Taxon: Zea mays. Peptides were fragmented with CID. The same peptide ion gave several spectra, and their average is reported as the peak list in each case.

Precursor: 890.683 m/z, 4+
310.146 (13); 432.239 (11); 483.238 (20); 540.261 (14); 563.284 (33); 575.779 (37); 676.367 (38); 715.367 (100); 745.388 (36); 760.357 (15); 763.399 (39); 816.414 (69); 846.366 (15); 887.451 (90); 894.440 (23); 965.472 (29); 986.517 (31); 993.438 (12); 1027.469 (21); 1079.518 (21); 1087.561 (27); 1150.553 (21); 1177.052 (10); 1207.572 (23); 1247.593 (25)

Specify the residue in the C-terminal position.
K, that is, lysine.

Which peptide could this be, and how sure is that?
HTAPGVLSMANAGPNTNGSQFFIC[+57.0215]TVATPWLDGK
Probability correct: 99%
Competing matches: none in contention

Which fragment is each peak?
310.146: b3
432.239: y4
483.238: b10++
540.261: b11++
563.284: b6
575.779: b12++
676.367: b7
715.367: y6
745.388: b8-H2O
760.357: b16++
763.399: b8
816.414: y7
887.451: y8
894.440: b9
965.472: b10
986.517: y9
1079.518: b11
1087.561: y10
1150.553: b12
1177.052: y21++
1207.572: b13
1247.593: y11